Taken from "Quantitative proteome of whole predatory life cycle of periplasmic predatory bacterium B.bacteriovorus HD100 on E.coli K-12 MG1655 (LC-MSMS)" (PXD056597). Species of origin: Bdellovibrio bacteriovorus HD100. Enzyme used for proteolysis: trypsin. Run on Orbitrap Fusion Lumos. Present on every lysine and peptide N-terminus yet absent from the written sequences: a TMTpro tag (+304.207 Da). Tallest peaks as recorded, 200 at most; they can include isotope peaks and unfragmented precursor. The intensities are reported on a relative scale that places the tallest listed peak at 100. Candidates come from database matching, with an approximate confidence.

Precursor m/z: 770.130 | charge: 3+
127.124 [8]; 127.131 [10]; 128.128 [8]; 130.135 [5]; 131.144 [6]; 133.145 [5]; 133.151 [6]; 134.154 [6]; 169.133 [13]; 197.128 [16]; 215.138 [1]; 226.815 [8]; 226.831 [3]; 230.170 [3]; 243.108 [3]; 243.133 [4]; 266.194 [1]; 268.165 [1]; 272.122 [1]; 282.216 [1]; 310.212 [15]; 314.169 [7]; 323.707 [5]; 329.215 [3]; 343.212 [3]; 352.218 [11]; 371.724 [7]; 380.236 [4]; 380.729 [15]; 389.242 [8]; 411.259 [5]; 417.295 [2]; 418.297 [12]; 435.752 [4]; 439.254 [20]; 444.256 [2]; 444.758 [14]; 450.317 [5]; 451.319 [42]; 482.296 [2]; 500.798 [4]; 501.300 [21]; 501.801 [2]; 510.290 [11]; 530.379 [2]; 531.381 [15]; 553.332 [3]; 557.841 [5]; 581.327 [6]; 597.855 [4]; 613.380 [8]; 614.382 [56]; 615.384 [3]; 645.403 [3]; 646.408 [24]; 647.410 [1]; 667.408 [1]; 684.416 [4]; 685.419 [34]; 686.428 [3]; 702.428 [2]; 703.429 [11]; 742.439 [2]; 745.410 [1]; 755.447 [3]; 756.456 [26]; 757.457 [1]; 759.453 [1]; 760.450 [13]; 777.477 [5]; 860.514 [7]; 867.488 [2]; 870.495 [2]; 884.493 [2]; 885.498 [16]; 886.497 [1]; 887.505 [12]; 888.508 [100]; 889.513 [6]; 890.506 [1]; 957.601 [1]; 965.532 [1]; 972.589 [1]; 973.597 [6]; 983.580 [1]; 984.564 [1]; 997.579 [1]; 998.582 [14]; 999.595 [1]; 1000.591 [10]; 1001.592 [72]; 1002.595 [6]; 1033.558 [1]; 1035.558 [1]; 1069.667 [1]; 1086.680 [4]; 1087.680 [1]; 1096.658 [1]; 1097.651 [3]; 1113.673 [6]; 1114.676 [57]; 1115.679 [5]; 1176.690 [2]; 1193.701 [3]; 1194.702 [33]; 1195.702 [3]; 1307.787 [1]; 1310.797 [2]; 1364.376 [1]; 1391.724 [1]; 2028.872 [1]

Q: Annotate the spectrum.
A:
y1 +K: 451.319
y2 +Y: 614.382
y3 +A: 685.419
y3(2+): 343.212
y4 +A: 756.456
y5 +E: 885.498
y6 +L: 998.582
y7 +V: 1097.651
y8 +P: 1194.702
y8(2+): 597.855
y9 +I: 1307.787
b1 +L: 418.297
b2 +L: 531.381
b3 +D: 646.408
b4 +G: 703.429
b5 +G: 760.450
b6 +Q: 888.508
b7 +L: 1001.592
b8 +I: 1114.676
b10 +PV: 1310.797
y3-H2O: 667.408
y5-H2O: 867.488
y8-H2O: 1176.690
y10-NH3(2+): 702.428
b5-H2O: 742.439
b6-H2O: 870.495
b7-H2O: 983.580
b7-NH3: 984.564
b8-H2O: 1096.658
a6: 860.514
a7: 973.597
a8: 1086.680
PV-CO internal: 169.133
PV internal: 197.128
LE-CO internal: 215.138
GGQ internal: 243.108
LE internal: 243.133
EAA internal: 272.122
IPV internal: 310.212
LEA internal: 314.169
PVLE internal: 439.254
PVLEA internal: 510.290
PVLEAA internal: 581.327
tag reporter: 127.124
tag reporter: 127.131
tag reporter: 128.128
tag reporter: 130.135
tag reporter: 131.144
tag reporter: 133.145
tag reporter: 133.151
tag reporter: 134.154
y2 13C: 615.384
b3 13C: 647.410
y3 13C: 686.428
y4 13C: 757.457
y5 13C: 886.497
b6 13C: 889.513
b7 13C: 1002.595
a8 13C: 1087.680
b8 13C: 1115.679
y8 13C: 1195.702

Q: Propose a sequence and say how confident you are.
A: LLDGGQLIPVLEAAYK
Reliability: firm, 99%
Alternative assignments: nothing close

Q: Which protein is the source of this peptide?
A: Thiol:disulfide interchange protein dsbA (dsbA, Q6MLA8), residues 383 to 398.

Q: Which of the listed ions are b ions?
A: b1, b2, b3, b4, b5, b6, b7, b8 and b10.

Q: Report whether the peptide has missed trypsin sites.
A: It has none.